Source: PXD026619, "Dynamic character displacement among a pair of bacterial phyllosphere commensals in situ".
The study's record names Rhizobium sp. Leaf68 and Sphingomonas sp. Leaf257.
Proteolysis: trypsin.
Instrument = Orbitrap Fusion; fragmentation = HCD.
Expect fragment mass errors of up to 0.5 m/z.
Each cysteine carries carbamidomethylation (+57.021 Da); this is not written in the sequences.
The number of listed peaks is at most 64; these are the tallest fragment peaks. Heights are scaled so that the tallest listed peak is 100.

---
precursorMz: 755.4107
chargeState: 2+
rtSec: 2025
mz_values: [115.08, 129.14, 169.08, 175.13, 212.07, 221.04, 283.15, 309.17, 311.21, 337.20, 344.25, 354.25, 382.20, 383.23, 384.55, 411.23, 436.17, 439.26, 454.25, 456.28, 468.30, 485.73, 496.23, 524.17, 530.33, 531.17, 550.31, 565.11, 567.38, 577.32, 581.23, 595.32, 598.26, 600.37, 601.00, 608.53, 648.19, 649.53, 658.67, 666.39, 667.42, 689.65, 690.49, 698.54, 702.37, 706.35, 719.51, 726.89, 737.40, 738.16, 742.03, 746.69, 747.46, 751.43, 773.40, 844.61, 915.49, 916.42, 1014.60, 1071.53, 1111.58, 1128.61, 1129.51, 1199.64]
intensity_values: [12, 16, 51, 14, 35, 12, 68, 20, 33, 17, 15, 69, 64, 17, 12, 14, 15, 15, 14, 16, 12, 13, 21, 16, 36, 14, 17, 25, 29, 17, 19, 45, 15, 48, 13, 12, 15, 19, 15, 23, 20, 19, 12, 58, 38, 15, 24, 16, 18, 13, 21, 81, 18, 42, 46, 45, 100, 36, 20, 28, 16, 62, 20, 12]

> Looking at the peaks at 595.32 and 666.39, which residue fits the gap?
The spacing comes out at 71.07. That corresponds to alanine (A), residue mass 71.04.

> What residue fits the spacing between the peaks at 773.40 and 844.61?
The two peaks differ by 71.21; this matches alanine (A), residue mass 71.04.

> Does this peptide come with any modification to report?
None to report.

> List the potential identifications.
* GGPVAGGVAAAGDRLNK, secure

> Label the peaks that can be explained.
y4 at 530.33, y6 at 702.37, y7 at 773.40, y8 at 844.61, y9 at 915.49, y10 at 1014.60, y11 at 1071.53, y12 at 1128.61, y13 at 1199.64, y13^2 at 600.37, y15^2 at 698.54, y16^2 at 726.89, b2 at 115.08, b3 at 212.07, b4 at 311.21, b5 at 382.20, b6 at 439.26, b7 at 496.23, b8 at 595.32, b9 at 666.39, b10 at 737.40, y1-18 at 129.14, y12-17 at 1111.58, b8-18 at 577.32, a4 at 283.15, a5 at 354.25, a6 at 411.23, a7 at 468.30, parent-18^2 at 746.69, b5 M+1 at 383.23, y4 M+1 at 531.17, y9 M+1 at 916.42, y12 M+1 at 1129.51

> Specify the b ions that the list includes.
b2, b3, b4, b5, b6, b7, b8, b9 and b10.

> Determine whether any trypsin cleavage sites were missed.
Missed sites: 1, after R14.

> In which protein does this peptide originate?
30S ribosomal protein S1 (rpsA, A0A147J5T8, Sphingomonas sanguinis), residues 446 to 462.

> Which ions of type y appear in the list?
y4, y6, y7, y8, y9, y10, y11, y12, y13, y15 and y16.